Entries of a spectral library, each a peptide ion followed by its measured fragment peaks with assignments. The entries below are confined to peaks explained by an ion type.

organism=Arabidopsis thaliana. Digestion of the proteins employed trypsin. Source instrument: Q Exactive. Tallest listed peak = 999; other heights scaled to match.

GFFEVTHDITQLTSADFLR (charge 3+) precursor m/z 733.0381
120.082 987 immonium F
175.120 212 y1
177.103 374 a2
201.124 97 int(VT)
205.098 165 b2
230.115 143 int(TQ)
249.124 127 int(FE-CO)
277.120 173 int(FE)
352.166 87 b3
354.142 96 int(THD)
435.274 350 y3
550.303 207 y4
621.339 290 y5
708.371 718 y6
809.419 999 y7
922.504 356 y8
933.413 261 b8
1046.499 230 b9
1050.560 94 y9
1129.539 170 b10-H2O
1147.547 106 b10
1151.612 85 y10
1275.605 144 b11
Confidence: 99%

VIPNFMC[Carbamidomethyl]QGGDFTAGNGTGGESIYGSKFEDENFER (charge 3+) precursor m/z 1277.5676
175.120 330 y1
185.166 683 a2
212.104 891 int(PN)
213.161 181 b2
359.173 999 int(PNF)
490.214 261 int(PNFM)
565.277 232 y4
650.245 201 int(PNFMC[Carbamidomethyl])
694.320 729 y5
760.843 228 y12²⁺
778.305 188 int(PNFMC[Carbamidomethyl]Q)
809.346 277 y6
860.900 175 y14²⁺
938.395 269 y7
982.435 189 y17²⁺
1061.486 197 y19²⁺
1085.460 496 y8
1147.013 365 y21²⁺
1182.541 261 y22²⁺
1206.847 325 y33³⁺
1213.555 176 y9
1233.053 174 y23²⁺
1300.592 170 y10
1306.590 248 y24²⁺
1357.605 505 y11
1392.621 178 y26²⁺
1476.631 245 y28-NH3²⁺
1520.685 520 y12
1565.163 287 y29²⁺
1630.675 170 y30²⁺
1720.783 183 y14
Confidence: 99%